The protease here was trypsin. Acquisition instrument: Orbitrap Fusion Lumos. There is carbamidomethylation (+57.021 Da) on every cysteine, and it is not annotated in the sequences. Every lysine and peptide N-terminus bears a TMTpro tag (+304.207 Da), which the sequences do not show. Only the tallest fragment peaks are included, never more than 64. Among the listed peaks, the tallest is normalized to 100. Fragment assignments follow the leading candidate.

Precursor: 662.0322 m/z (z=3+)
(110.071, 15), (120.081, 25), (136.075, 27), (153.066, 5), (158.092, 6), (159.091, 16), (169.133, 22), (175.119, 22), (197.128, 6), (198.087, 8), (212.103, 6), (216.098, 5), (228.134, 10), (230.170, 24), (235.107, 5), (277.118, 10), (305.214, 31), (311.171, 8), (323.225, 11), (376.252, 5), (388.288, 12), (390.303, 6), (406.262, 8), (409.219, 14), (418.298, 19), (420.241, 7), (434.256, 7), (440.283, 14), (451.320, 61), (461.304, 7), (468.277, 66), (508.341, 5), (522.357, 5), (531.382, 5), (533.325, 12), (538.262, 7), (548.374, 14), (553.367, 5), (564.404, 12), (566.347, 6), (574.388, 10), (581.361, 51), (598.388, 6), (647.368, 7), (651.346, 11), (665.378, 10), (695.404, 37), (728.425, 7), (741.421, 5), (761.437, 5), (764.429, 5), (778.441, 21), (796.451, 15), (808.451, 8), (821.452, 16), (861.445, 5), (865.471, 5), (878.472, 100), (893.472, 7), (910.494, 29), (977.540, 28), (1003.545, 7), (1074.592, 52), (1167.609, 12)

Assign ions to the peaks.
y1	175.12
y3	409.22
y4	538.26
y5	651.35
y6	764.43
y7	821.45
y8	878.47
y9	977.54
y10	1074.59
b1	468.28
b2	581.36
b3	695.40
b4	796.45
b5	910.49
y1-17	158.09
y8-17	861.45
b4-18	778.44
b5-17	893.47
a1	440.28
a2	553.37
int. PV-28	169.13
int. PV	197.13
int. NT-18	198.09
int. NP	212.10
int. NT	216.10
int. LN	228.13
int. YA	235.11
int. NPV	311.17
immonium Y	136.08
intact tag	305.21

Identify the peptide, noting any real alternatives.
  YLNTNPVGGLLEYAR (firm, 99%)